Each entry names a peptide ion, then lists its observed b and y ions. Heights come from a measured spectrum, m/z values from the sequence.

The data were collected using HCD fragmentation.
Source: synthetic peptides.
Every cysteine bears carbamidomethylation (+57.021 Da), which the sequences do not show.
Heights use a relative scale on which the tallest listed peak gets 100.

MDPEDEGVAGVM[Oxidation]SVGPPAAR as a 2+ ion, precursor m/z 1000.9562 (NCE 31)
175.119	11 y1+
246.156	10 y2+
247.075	7 b2+
317.193	3 y3+
344.127	4 b3+
414.246	7 y4+
473.170	6 b4+
511.299	45 y5+
568.320	100 y6+
588.197	7 b5+
667.389	15 y7+
717.240	16 b6+
754.421	30 y8+
774.261	15 b7+
873.329	28 b8+
877.923	30 y18++
901.456	35 y9+
944.367	14 b9+
1000.524	11 y10+
1057.546	73 y11+
1100.456	6 b11+
1128.583	95 y12+
1227.651	11 y13+
1247.492	1 b12+
1284.673	30 y14+
1413.715	9 y15+
1528.742	10 y16+
1657.785	1 y17+

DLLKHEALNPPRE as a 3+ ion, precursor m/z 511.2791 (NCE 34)
148.060	11 y1+
229.118	17 b2+
249.637	26 y4++
304.162	2 y2+
304.182	1 b5++
306.659	2 y5++
342.202	2 b3+
363.201	1 y6++
368.703	18 b6++
401.214	21 y3+
404.222	30 b7++
460.764	7 b8++
470.297	1 b4+
498.267	100 y4+
517.785	7 b9++
531.770	13 y9++
595.817	6 y10++
607.356	3 b5+
612.310	39 y5+
652.359	7 y11++
725.394	11 y6+
736.399	6 b6+
796.431	6 y7+
807.436	13 b7+
920.520	4 b8+
925.474	4 y8+
1034.563	1 b9+
1062.533	2 y9+

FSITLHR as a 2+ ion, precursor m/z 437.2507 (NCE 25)
175.119	25 y1+
235.108	29 b2+
312.178	11 y2+
320.200	12 y5++
363.716	21 y6++
425.262	17 y3+
526.310	100 y4+
639.394	45 y5+
726.426	34 y6+

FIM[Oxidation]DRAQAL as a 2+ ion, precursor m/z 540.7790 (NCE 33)
132.102	18 y1+
203.139	17 y2+
261.160	20 b2+
331.198	1 y3+
340.165	1 b5++
375.684	1 b6++
408.195	3 b3+
439.713	10 b7++
467.245	4 y8++
475.232	3 b8++
558.336	8 y5+
673.363	26 y6+
679.323	5 b5+
750.360	7 b6+
820.398	100 y7+
878.419	19 b7+
933.482	10 y8+
949.456	10 b8+

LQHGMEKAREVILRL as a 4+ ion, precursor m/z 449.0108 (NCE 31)
132.102	5 y1+
242.150	7 b2+
288.203	2 y2+
366.577	1 y9+++
379.209	2 b3+
401.287	7 y3+
436.230	1 b4+
453.271	1 y11+++
472.278	7 y12+++
485.314	14 y8++
514.371	4 y4+
517.964	100 y13+++
549.361	12 y9++
554.647	35 b14+++
560.651	6 y14+++
567.271	2 b5+
613.440	1 y5+
613.883	11 y10++
640.332	1 b11++
679.403	6 y11++
707.914	33 y12++
742.482	2 y6+
776.443	1 y13++

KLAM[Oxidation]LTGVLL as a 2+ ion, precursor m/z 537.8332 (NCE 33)
132.102	41 y1+
242.186	1 b2+
245.186	50 y2+
313.223	2 b3+
337.699	2 b6++
366.210	3 b7++
415.744	2 b8++
460.259	4 b4+
573.343	6 b5+
674.391	10 b6+
731.412	41 b7+
830.480	100 b8+
943.565	20 b9+